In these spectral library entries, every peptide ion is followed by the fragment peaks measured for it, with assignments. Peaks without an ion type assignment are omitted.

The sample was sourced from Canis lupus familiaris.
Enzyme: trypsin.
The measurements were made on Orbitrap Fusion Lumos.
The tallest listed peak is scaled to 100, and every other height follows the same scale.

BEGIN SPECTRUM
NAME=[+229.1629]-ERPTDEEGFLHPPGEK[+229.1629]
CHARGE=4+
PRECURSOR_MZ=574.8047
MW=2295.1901
110.0711, 42 H immonium;
120.0805, 5 F immonium;
230.1700, 36 whole tag;
376.2756, 19 y1;
414.7241, 13 b5 2+;
505.3181, 8 y2;
544.3297, 4 y3-H2O;
562.3405, 19 y3;
572.2783, 15 b8 2+;
636.8071, 4 b9-H2O 2+;
659.3932, 100 y4;
756.4454, 64 y5;
770.8797, 6 b11 2+;
828.4450, 5 b5;
1143.5472, 5 b8;
1262.6233, 31 a9;
1290.6180, 61 b9;
1375.7097, 18 a10;
1403.6980, 22 b10
END SPECTRUM
Conf.: confident, 98%

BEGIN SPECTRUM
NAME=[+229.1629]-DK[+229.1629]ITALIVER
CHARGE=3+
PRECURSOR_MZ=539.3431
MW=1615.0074
158.0932, 17 y1-NH3;
175.1182, 80 y1;
230.1693, 45 whole tag;
287.1346, 8 y2-NH3;
304.1599, 5 y2;
345.1960, 17 b1;
351.7300, 16 b2 2+;
386.2048, 5 y3-NH3;
403.2286, 8 y3;
516.3155, 5 y4;
629.3968, 10 y5;
700.4370, 9 y6;
801.4794, 15 y7;
815.5389, 7 b3;
916.5850, 15 b4;
987.6219, 54 b5;
1072.7107, 14 a6;
1100.7064, 100 b6;
1213.7905, 48 b7;
1271.8243, 19 y9;
1441.8885, 13 b9
END SPECTRUM
Conf.: confident, 99%

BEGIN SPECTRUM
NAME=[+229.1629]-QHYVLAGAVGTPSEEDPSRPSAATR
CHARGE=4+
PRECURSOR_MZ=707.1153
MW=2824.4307
136.0752, 25 Y immonium;
175.1182, 9 y1;
185.0913, 2 internal PS;
228.1334, 3 internal GAV;
230.1697, 6 whole tag;
242.1499, 2 internal LAG;
248.1469, 8 b2 2+;
341.1923, 4 internal PSR;
358.2282, 10 b1;
443.1749, 2 internal PSEE;
467.2925, 5 a2;
471.2727, 9 b6 2+;
495.2872, 54 b2;
529.2728, 4 y10 2+;
535.3026, 8 b8 2+;
558.2035, 9 internal PSEED;
593.7950, 2 y11 2+;
602.3250, 13 y6;
630.3588, 4 a3;
658.3499, 70 b3;
701.8307, 5 y13 2+;
729.4235, 19 a4;
741.3527, 2 y14-H2O 2+;
757.4178, 70 b4;
800.8741, 2 y15 2+;
869.9164, 2 y17-H2O 2+;
870.5032, 27 b5;
925.4863, 12 y9-NH3;
942.5117, 100 y9;
998.5611, 34 b7;
1035.0063, 3 y21 2+;
1040.5062, 2 y10-NH3;
1069.5985, 4 b8;
1482.6841, 6 y14-NH3;
1499.7080, 22 y14;
1639.7649, 6 y16-H2O;
1657.7775, 23 y16;
1756.8428, 8 y17;
1867.8916, 4 y19-NH3;
1884.9019, 15 y19;
1955.9410, 7 y20
END SPECTRUM
Conf.: confident, 99%

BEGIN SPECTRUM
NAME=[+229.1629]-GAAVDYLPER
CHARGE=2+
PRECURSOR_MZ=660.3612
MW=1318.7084
112.0867, 3 R-NH3 immonium;
136.0752, 13 Y immonium;
158.0918, 6 y1-NH3;
175.1183, 39 y1;
199.1070, 5 internal PE-CO;
227.1021, 8 internal PE;
230.1695, 34 whole tag;
259.1964, 3 a1;
287.1349, 3 y2-NH3;
287.1902, 7 b1;
330.2330, 5 a2;
358.2282, 10 b2;
384.1872, 35 y3-NH3;
401.2135, 16 y3;
401.2707, 4 a3;
429.2646, 17 b3;
497.2704, 6 y4-NH3;
500.3394, 4 a4;
514.2974, 4 y4;
528.3333, 10 b4;
643.3604, 100 b5;
651.3607, 6 precursor-H2O 2+;
677.3602, 68 y5;
778.4279, 9 a6;
792.3869, 7 y6;
806.4228, 45 b6;
919.5088, 20 b7;
962.4921, 7 y8;
1033.5299, 4 y9;
1117.6047, 2 a9;
1145.6113, 4 b9
END SPECTRUM
Conf.: confident, 99%